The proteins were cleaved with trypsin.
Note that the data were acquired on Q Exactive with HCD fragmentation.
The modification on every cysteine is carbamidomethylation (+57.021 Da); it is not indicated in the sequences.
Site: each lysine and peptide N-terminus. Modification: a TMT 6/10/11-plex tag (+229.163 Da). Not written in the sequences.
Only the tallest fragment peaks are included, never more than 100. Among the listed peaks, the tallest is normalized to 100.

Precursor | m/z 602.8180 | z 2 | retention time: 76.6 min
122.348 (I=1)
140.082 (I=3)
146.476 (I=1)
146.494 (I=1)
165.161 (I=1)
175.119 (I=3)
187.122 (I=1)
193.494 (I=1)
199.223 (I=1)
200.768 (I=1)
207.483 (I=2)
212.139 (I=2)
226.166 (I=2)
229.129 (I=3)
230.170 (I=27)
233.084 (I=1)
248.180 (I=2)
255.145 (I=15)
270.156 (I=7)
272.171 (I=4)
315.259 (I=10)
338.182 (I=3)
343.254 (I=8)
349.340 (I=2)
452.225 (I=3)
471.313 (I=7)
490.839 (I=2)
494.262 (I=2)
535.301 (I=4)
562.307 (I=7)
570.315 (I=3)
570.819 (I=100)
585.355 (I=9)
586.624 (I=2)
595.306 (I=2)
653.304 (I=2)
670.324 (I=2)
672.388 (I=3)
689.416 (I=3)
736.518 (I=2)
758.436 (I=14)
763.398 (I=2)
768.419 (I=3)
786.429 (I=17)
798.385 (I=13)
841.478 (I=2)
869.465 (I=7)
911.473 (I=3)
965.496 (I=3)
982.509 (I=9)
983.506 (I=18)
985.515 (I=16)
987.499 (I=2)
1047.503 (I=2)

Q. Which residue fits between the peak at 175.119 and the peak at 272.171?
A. Measured gap 97.052 versus residue mass 97.053: a match to proline (P).

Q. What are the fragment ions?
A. prec-CH4SO++ (570.82), cleaved tag (230.17), b5+ (786.43), y2-NH3+ (255.15), a5+ (758.44), y7-CH4SO+ (798.39), a1+ (315.26), b3+ (585.36), b1+ (343.25), b2+ (471.31), b6-CH4SO+ (869.47), y2+ (272.17), y1+ (175.12), b4+ (672.39), b5-H2O+ (768.42), y6-CH4SO+ (670.32)

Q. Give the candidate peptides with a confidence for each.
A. IQNSNM(+15.99)PR (very high)

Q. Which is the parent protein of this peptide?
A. Guanylate-binding protein 4 (GBP4, Q96PP9), residues 229 to 236.

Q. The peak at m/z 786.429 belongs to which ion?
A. mz=786.429; ion=b5+; description=the first 5 residues (IQNSN), charge 1+